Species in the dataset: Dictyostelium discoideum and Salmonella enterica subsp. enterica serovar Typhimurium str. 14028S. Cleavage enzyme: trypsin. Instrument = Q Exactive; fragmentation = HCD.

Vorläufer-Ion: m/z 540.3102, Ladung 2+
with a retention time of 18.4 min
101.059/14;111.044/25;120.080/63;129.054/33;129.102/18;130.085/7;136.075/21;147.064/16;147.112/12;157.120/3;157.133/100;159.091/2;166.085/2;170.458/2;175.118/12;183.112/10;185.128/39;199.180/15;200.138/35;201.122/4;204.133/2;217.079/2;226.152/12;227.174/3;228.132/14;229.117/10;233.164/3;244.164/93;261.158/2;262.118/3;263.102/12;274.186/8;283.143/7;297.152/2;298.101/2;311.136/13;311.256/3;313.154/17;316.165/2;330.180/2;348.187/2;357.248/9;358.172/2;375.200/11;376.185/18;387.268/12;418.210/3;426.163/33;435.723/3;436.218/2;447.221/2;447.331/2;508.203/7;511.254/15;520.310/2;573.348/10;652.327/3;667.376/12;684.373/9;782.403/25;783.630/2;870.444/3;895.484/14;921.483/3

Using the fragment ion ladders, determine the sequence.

From precursor m/z 540.3102 and charge 2+, the neutral mass comes to 1078.606 Da.

Reading the y ions from the C-terminus, with water plus a proton (19.018) as the start:
y1 147.112: +128.094 = K
y2 244.164: +97.052 = P
y3 357.248: +113.084 = L/I
y4 520.310: +163.062 = Y
y5 667.376: +147.066 = F
y6 782.403: +115.027 = D
y7 895.484: +113.081 = L/I
The last y ion falls 184.13 short of MH+, which corresponds to a mass that would fit A + L/I

Partial sequence: [gap 184.13]LDFYLPK. L = Leu or Ile.

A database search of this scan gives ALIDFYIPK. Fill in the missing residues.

The gap of 184.13 is AL, calculated 184.121.
Peptide mass: 1078.606 Da (calculated).

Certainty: 99%
Interpreted peaks:
157.133 → a2
244.164 → y2
120.080 → immonium F
185.128 → b2
426.163 → internal DFY
782.403 → y6
136.075 → immonium Y
376.185 → internal IDF
129.102 → y1-H2O
199.180 → internal LI-CO
895.484 → y7
311.136 → internal FY
667.376 → y5
226.152 → y2-H2O
263.102 → internal DF
147.112 → y1
229.117 → internal ID
357.248 → y3
130.085 → y1-NH3
283.143 → internal FY-CO
201.122 → internal ID-CO
227.174 → internal LI
520.310 → y4